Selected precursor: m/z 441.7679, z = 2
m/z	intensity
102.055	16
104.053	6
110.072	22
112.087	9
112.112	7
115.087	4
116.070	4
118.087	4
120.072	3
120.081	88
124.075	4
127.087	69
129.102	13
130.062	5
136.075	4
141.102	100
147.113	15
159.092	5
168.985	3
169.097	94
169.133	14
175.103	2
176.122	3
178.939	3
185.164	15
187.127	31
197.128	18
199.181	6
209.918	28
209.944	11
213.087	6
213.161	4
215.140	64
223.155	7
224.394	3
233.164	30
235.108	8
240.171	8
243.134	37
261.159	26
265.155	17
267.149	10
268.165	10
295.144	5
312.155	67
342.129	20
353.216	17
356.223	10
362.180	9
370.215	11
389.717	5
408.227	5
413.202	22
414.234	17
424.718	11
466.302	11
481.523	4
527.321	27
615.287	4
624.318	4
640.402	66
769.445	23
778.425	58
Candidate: LEIIN[Ammonia-loss]GLK
Match probability: 70%
Ions assigned: y6+ 640.402, a2+ 215.140, b2+ 243.134, y5+ 527.321, y7+ 769.445, y4+ 414.234, Imm-E 102.055, y1+ 147.113, y1-H2O+ 129.102

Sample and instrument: Taxon: Bacillus subtilis subsp. subtilis str. 168. Recorded for this sample: strain: 168. Enzyme: trypsin. Data were collected on Q Exactive.